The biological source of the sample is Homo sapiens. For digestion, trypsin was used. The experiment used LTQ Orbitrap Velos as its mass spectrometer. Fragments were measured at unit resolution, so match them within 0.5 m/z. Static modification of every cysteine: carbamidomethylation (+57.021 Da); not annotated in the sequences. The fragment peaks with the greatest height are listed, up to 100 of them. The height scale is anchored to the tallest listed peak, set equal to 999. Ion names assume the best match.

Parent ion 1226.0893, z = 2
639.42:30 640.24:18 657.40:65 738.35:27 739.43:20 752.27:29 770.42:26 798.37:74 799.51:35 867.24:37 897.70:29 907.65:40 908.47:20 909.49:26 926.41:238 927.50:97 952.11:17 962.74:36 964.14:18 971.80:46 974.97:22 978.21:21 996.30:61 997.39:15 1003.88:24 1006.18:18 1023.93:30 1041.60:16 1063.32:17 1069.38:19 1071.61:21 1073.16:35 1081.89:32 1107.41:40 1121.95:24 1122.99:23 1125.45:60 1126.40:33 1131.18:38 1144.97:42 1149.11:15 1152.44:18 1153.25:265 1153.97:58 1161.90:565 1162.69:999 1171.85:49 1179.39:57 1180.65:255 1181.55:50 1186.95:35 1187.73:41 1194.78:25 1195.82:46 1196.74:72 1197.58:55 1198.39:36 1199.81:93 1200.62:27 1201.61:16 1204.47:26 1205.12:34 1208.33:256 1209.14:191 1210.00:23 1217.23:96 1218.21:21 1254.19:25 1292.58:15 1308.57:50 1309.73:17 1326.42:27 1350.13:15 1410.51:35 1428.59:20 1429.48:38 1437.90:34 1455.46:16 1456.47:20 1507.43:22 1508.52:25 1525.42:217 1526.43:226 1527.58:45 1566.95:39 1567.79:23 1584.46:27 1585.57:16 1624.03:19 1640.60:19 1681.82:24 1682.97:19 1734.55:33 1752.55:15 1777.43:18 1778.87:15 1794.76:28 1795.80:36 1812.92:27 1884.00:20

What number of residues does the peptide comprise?
Residue count: 21.

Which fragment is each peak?
657.40 → y_6+
738.35 → b_7+
752.27 → y_7-H2O+
770.42 → y_7+
867.24 → b_8+
909.49 → y_8-NH3+
926.41 → y_8+
927.50 → y_8+ isotope
996.30 → b_9+
997.39 → b_9+ isotope
1107.41 → b_10-H2O+
1121.95 → y_19++
1125.45 → b_10+
1126.40 → b_10+ isotope
1153.25 → b_20++
1180.65 → y_10-NH3+
1181.55 → y_10-NH3+ isotope
1217.23 → p-H2O++
1308.57 → y_11-H2O+
1309.73 → y_11-H2O+ isotope
1410.51 → b_12+
1508.52 → b_13-NH3+
1525.42 → b_13+
1526.43 → b_13+ isotope
1795.80 → y_15-NH3+
1812.92 → y_15+

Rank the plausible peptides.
{"HATAEEVEEEERDRIPGPVCK": 0.99}